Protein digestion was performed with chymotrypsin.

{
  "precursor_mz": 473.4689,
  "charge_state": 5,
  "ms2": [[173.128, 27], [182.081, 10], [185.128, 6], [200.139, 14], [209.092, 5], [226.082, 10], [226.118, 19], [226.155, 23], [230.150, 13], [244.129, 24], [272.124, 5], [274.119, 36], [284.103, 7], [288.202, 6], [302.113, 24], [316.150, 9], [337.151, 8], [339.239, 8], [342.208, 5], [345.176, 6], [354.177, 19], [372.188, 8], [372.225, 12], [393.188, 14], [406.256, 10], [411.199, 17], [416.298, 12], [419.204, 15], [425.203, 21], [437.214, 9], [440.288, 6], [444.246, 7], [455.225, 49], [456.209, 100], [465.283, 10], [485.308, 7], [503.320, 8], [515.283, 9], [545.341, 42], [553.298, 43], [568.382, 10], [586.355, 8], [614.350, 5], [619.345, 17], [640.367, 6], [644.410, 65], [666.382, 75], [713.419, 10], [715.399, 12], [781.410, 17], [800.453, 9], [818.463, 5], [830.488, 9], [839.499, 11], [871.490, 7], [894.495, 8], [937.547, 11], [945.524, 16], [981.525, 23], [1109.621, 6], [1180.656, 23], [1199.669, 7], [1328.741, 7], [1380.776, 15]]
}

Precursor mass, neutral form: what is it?
By the relation M = (m/z − 1.00728) × 5, M is 2362.308 Da.

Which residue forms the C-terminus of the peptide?
Y, that is, tyrosine.

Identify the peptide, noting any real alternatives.
GSPKITKDGVTVAKSIDLKDKY - 0.99

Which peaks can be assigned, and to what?
y1 182.08, internal DGV 272.12, internal SID 316.15, internal PKI 339.24, internal TKD 345.18, internal KDK 372.23, y3 425.20, internal PKIT 440.29, internal KSID 444.25, b5-H2O 465.28, internal LKDK 485.31, y4 553.30, internal PKITK 568.38, b13-NH3++ 619.35, y11++ 640.37, y5 666.38, y6 781.41, y7 894.50, y8 981.53, y9 1109.62, y10 1180.66, y12 1380.78

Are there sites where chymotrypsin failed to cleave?
Missed after L18; count 1.